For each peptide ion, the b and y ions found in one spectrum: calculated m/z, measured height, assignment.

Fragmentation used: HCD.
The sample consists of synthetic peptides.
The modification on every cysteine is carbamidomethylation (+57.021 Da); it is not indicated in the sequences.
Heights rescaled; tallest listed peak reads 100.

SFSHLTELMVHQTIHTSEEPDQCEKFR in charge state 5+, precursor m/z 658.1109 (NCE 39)
175.119	100	y1
225.645	4	y3²⁺
235.108	36	b2
290.166	6	y4²⁺
322.187	69	y2
370.181	18	y5²⁺
401.690	4	b7²⁺
428.213	6	b11³⁺
434.211	14	y6²⁺
450.282	72	y3
459.199	49	b4
491.724	13	y7²⁺
523.752	7	b9²⁺
540.251	75	y8²⁺
572.283	42	b5
579.325	60	y4
641.816	7	b11²⁺
673.330	16	b6
705.845	12	b12²⁺
739.356	73	y5
756.369	14	b13²⁺
763.333	7	y12²⁺
802.373	46	b7
867.414	50	y6
915.457	34	b8
982.441	29	y7
1046.498	17	b9
1079.494	67	y8
1145.566	8	b10
1208.536	8	y9
1337.579	8	y10
1525.659	6	y12

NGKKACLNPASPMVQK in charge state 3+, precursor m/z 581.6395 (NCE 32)
147.113	19	y1
275.171	16	y2
301.670	5	y5²⁺
374.240	11	y3
386.710	15	b7²⁺
429.231	46	y8²⁺
443.732	19	b8²⁺
492.258	7	b9²⁺
571.293	6	b11²⁺
602.333	53	y5
689.365	61	y6
760.402	26	y7
772.413	28	b7
857.455	100	y8
886.456	16	b8
971.498	7	y9

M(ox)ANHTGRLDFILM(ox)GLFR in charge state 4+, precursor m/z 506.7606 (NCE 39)
175.119	20	y1
219.080	5	b2
322.187	23	y2
333.123	2	b3
392.680	3	b7²⁺
435.271	5	y3
449.222	1	b8²⁺
470.182	2	b4
492.293	65	y4
506.735	100	b9²⁺
580.269	57	b10²⁺
636.811	19	b11²⁺
639.328	24	y5
693.353	4	b12²⁺
752.412	3	y6
1012.463	7	b9
1159.531	8	b10
1272.615	2	b11

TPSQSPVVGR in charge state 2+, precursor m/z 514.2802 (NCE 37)
175.119	35	y1
199.108	19	b2
232.140	12	y2
264.169	4	y5²⁺
286.140	7	b3
331.209	9	y3
414.198	4	b4
430.277	6	y4
463.756	13	y9²⁺
501.230	2	b5
527.330	78	y5
614.362	67	y6
742.421	35	y7
829.453	100	y8
926.505	8	y9

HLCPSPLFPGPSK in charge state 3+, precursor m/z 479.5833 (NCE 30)
147.113	6	y1
206.094	1	b3²⁺
234.145	2	y2
243.140	22	y5²⁺
251.150	10	b2
298.136	23	b5²⁺
316.674	3	y6²⁺
331.198	17	y3
346.663	4	b6²⁺
388.219	24	y4
411.181	34	b3
421.742	7	y8²⁺
485.272	100	y5
595.266	28	b5
632.340	37	y6
692.318	1	b6
745.424	9	y7
805.403	37	b7
842.477	28	y8
952.471	3	b8

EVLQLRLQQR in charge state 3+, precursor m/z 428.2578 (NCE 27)
175.119	4	y1
229.118	4	b2
303.178	2	y2
342.202	1	b3
350.714	16	y5²⁺
407.256	68	y6²⁺
431.236	2	y3
471.286	94	y7²⁺
527.828	100	y8²⁺
544.320	3	y4
577.362	5	y9²⁺

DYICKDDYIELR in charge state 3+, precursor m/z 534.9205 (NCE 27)
175.119	6	y1
209.126	1	y3²⁺
265.668	5	y4²⁺
279.098	30	b2
288.203	17	y2
347.200	1	y5²⁺
392.182	3	b3
417.246	46	y3
455.684	2	b7²⁺
526.275	16	y8²⁺
530.330	35	y4
537.216	1	b8²⁺
552.212	1	b4
606.290	90	y9²⁺
662.832	100	y10²⁺
680.307	1	b5
693.393	10	y5
795.334	6	b6
808.420	6	y6
910.361	15	b7
923.447	14	y7
1051.542	10	y8
1073.424	12	b8
1186.509	1	b9
1211.573	1	y9

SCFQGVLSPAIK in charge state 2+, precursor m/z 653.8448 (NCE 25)
147.113	9	y1
248.070	80	b2
260.197	2	y2
395.138	19	b3
428.287	34	y4
515.319	36	y5
523.197	12	b4
530.313	15	y10²⁺
580.218	5	b5
610.329	2	y11²⁺
628.403	58	y6
679.287	14	b6
727.471	14	y7
784.493	100	y8
792.371	6	b7
879.403	5	b8
912.551	45	y9
1059.620	64	y10
1160.577	2	b11

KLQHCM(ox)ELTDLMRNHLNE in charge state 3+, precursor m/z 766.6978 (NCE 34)
148.060	100	y1
242.186	27	b2
262.103	88	y2
370.245	34	b3
407.689	35	b6²⁺
472.210	74	b7²⁺
507.304	50	b4
512.246	22	y4
528.752	20	b8²⁺
667.334	17	b5
893.923	44	b14²⁺
913.431	51	y7
943.412	25	b7
962.453	38	b15²⁺
1026.515	36	y8
1141.542	37	y9
1242.590	19	y10